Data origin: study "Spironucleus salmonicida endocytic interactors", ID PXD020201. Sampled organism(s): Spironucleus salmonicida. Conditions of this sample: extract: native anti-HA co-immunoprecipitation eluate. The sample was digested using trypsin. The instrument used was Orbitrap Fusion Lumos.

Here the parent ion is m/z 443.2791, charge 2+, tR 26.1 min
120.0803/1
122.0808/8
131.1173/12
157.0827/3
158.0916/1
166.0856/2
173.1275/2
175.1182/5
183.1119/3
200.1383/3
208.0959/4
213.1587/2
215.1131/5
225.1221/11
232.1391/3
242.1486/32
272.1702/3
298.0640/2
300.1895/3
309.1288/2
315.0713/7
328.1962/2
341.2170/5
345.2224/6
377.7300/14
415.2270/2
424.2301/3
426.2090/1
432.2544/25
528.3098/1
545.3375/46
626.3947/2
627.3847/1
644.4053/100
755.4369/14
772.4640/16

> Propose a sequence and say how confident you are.
  IQVLSLGR (99%)

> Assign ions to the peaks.
  175.1182 y(1)
  232.1391 y(2)
  345.2224 y(3)
  432.2544 y(4)
  545.3375 y(5)
  644.4053 y(6)
  772.4640 y(7)
  242.1486 b(2)
  341.2170 b(3)
  158.0916 y(1)-NH3
  215.1131 y(2)-NH3
  328.1962 y(3)-NH3
  415.2270 y(4)-NH3
  528.3098 y(5)-NH3
  626.3947 y(6)-H2O
  627.3847 y(6)-NH3
  755.4369 y(7)-NH3
  377.7300 y(7)-H2O^2+
  225.1221 b(2)-NH3
  213.1587 int VL
  300.1895 int VLS

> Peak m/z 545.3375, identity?
The peak at m/z 545.3375 is y(5): the last 5 residues (LSLGR), charge 1+.

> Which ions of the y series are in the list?
y1, y2, y3, y4, y5, y6 and y7.

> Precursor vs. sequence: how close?
Using the theoretical m/z of 443.2795, one obtains an error of -0.8 ppm.